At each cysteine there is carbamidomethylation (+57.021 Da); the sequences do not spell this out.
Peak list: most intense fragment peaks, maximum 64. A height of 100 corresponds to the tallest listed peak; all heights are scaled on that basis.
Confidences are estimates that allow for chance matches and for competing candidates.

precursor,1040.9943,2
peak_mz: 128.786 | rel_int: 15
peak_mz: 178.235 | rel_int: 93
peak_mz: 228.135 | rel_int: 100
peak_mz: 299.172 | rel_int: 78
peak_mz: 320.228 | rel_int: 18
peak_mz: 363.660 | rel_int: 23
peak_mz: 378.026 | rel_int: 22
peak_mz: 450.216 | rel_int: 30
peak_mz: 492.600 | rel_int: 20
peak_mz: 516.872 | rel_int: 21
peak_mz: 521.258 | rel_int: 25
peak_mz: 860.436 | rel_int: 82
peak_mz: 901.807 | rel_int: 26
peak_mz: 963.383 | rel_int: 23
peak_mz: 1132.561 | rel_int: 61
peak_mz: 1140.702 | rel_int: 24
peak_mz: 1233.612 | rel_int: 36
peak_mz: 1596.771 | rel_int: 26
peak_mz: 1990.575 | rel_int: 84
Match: VQAWDFTTGNTPEIADSTK
Estimated confidence: probable
Competing matches: none
Formula: C91H137N23O33
Monoisotopic mass: 2079.9749 Da
Precursor error: -0.4 ppm
Intensity explained: 51%
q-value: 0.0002
Source protein: Uncharacterized protein LOC113493451 (LOC113493451, A0A7E5VG26)
Position in protein: 1486-1504
Observed mass: 2079.974 Da
Peak annotations: 228.135: b2, 299.172: b3, 450.216: y4, 521.258: y5, 860.436: y8, 1132.561: y11, 1233.612: y12

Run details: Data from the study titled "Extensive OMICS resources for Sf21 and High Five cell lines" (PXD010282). The study covers Spodoptera frugiperda and Trichoplusia ni. Conditions of this sample: strain: High Five; material: cells; extract: tryptic peptides, high pH reversed-phase prefractionated; method: MaxQuant Andromeda peak list, HCD FTMS. Protein cleavage by trypsin. These are deconvoluted peaks, so an ion of higher charge, the precursor included, can appear at its 1+ m/z.